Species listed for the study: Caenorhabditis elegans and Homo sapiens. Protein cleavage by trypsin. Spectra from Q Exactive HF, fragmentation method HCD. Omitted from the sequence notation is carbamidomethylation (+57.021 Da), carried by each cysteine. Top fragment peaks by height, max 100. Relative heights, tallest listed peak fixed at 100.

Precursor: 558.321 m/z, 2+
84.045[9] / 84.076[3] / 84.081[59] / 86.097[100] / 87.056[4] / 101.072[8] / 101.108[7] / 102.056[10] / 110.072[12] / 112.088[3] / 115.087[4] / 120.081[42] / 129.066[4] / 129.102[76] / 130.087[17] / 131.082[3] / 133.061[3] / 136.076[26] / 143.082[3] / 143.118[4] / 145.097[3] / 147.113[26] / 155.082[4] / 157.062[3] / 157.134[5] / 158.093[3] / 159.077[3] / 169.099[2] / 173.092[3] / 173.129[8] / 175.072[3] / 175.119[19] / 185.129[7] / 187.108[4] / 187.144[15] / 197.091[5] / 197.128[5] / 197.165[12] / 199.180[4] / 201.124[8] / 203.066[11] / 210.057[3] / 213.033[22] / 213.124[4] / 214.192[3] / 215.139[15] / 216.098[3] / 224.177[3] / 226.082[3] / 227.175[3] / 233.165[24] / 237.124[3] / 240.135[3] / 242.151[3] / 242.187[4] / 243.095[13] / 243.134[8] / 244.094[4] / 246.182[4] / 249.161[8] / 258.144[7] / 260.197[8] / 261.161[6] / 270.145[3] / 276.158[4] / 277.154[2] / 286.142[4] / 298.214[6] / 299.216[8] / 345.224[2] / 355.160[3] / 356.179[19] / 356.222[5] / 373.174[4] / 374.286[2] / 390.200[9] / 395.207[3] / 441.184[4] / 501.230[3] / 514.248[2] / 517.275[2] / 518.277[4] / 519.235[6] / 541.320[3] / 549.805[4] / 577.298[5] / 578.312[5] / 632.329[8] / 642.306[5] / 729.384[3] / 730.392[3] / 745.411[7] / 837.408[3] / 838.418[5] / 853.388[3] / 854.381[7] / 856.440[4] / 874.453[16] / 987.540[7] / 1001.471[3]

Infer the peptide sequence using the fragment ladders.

The precursor has m/z 558.321 and charge 2+, which gives a neutral mass of 1114.627 Da.

y ladder, read from the C-terminal end, beginning with water plus a proton (19.018):
y1 147.113: +128.095 = K
y2 276.158: +129.045 = E
y3 390.200: +114.042 = N
y4 519.235: +129.035 = E
y5 632.329: +113.094 = L/I
y6 745.411: +113.082 = L/I
y7 874.453: +129.042 = E
y8 987.540: +113.087 = L/I
MH+ exceeds the last y ion by 128.09, corresponding to K

Peptide match KIELLENEK; calc. mass 1114.623 Da. These steps cannot tell L from I.

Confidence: 0.99
Peak assignments: 84.045: imm E-H2O, 84.081: imm K-NH3, 86.097: imm L/I, 87.056: imm N, 101.108: a1, 102.056: imm E, 129.102: y1-H2O, 130.087: y1-NH3, 147.113: y1, 214.192: a2, 224.177: b2-H2O, 242.187: b2, 258.144: y2-H2O, 276.158: y2, 373.174: y3-NH3, 390.200: y3, 501.230: y4-H2O, 519.235: y4, 549.805: prec-NH3²⁺, 632.329: y5, 745.411: y6, 856.440: y7-H2O, 874.453: y7, 987.540: y8